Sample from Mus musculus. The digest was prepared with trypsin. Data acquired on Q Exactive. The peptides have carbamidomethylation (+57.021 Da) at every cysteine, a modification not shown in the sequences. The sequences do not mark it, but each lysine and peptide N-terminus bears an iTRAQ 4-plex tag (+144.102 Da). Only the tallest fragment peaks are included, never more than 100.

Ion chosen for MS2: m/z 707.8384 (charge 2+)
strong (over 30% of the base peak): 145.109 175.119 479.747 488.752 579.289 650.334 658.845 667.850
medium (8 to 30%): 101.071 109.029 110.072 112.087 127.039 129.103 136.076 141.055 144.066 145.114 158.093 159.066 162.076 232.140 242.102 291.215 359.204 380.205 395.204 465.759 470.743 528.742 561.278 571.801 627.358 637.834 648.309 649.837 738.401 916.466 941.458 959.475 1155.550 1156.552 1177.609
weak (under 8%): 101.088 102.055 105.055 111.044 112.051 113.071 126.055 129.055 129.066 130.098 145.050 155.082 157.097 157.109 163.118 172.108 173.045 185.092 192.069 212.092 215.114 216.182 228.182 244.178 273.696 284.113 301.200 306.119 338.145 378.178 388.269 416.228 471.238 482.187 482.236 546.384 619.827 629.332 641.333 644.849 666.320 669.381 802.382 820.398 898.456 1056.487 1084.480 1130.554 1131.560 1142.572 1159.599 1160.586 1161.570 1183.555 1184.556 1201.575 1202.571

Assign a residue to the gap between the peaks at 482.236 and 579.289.
The difference is 97.053, which corresponds to proline (P), residue mass 97.053.

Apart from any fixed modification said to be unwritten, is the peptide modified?
Yes; phosphorylation on S6.

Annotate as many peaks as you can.
175.119	y1 +R
232.140	y2 +G
395.204	y3 +Y
482.236	y4 +S
579.289	y5 +P
244.178	b1 +V
359.204	b2 +D
416.228	b3 +G
669.381	b5 +PR
157.109	y1-H2O
158.093	y1-NH3
215.114	y2-NH3
378.178	y3-NH3
561.278	y5-H2O
648.309	y6-H3PO4
479.747	y9-H3PO4 2+
738.401	b6-H3PO4
1142.572	b10-H3PO4
216.182	a1
658.845	precursor-H3PO4 2+
155.082	int GP
157.097	int PS-CO
185.092	int PS
112.087	imm R-NH3
136.076	imm Y
145.109	whole tag

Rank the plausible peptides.
1) VDGPRS(ph)PSYGR - high, 90%

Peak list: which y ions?
y1, y2, y3, y4 and y5.

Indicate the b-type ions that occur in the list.
b1, b2, b3 and b5.